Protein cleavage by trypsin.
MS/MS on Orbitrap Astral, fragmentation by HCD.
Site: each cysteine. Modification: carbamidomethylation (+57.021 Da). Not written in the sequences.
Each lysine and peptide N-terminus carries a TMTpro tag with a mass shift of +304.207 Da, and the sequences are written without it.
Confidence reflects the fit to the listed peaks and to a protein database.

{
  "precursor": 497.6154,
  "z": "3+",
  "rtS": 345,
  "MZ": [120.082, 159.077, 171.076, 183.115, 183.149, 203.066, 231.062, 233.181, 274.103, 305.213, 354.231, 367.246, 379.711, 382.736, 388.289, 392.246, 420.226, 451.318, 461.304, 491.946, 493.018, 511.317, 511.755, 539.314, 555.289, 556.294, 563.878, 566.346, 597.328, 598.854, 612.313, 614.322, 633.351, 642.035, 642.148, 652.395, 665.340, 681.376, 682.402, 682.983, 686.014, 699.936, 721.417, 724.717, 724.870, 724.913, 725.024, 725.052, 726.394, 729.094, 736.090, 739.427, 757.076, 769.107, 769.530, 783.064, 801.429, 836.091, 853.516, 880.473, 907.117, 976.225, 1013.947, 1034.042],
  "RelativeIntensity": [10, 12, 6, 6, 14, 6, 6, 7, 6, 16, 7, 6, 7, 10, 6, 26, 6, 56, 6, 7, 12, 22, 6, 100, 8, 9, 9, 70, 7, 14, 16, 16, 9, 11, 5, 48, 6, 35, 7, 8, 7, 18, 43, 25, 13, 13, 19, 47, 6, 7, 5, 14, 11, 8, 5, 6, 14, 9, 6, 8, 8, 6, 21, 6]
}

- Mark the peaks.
  imm F: 120.082
internal-SA: 159.077
internal-DD-CO: 203.066
internal-DD: 231.062
internal-SAD: 274.103
cleaved tag: 305.213
b1: 392.246
y5++: 420.226
y1: 451.318
precursor-NH3+++: 491.946
a2: 511.317
b2: 539.314
y2: 566.346
b3: 652.395
y3: 681.376
b4-H2O: 721.417
b4: 739.427

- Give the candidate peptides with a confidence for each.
  SFLSADDK
ID confidence: 99%

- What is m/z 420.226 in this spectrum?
  At m/z 420.226 the ion is y5++, which denotes the last 5 residues (SADDK), charge 2+.

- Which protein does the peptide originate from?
  Microtubule-associated protein 1B (MAP1B, P46821), residues 1412 to 1419.